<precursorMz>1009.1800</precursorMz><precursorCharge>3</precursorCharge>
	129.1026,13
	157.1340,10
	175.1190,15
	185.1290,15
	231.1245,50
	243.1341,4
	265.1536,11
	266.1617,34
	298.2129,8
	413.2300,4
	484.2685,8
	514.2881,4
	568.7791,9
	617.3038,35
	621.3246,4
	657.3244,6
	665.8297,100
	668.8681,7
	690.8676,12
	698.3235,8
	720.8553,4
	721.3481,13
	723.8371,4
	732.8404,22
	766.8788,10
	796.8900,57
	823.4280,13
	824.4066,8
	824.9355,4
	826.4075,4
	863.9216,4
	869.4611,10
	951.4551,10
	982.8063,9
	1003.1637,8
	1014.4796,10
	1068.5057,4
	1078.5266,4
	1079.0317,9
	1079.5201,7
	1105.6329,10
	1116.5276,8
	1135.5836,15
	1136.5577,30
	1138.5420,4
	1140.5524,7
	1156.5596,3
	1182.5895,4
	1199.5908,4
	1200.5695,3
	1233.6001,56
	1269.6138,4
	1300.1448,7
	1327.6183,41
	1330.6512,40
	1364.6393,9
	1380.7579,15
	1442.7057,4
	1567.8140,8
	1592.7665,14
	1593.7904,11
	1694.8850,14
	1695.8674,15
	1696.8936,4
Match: ALIESLNQKPQTAGDQPPPTDTTHATHR isolated at M+1 - probable
Modified residues: none | Formula: C128H206N40O45 | Matched intensity: 48% | Bond coverage: 14 of 27 | Organism: Homo sapiens | Measured neutral mass: 3024.518 Da (M+1 peak) | Order not fixed by the main ion series: A1-L2, E4-S5, N7-Q8, P10-Q16, P19-D21, T26-H27
Peak labels:
y1: 175.1190
y3: 413.2300
y4: 484.2685
y5: 621.3246
y7: 823.4280
y10: 1136.5577
y10^2: 568.7791
y11: 1233.6001
y11^2: 617.3038
y12: 1330.6512
y12^2: 665.8297
y19^2: 1014.4796
y20^2: 1078.5266
y22^2: 1199.5908
b2: 185.1290
b3: 298.2129
b5: 514.2881
b8: 869.4611
b16: 1694.8850
y12-NH3^2: 657.3244
y13-H2O^2: 720.8553
y13-NH3^2: 721.3481
a2: 157.1340
precursor-NH3^3: 1003.1637
internal-IE: 243.1341
y20^2+i: 1079.0317

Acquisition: The sample was sourced from Homo sapiens. Conditions of this sample: run type: fraction series; strain: HEK293; material: cells; dose: 250 µg peptide; fraction: 06. Proteolytic enzyme: trypsin. How were the ions fragmented? By HCD.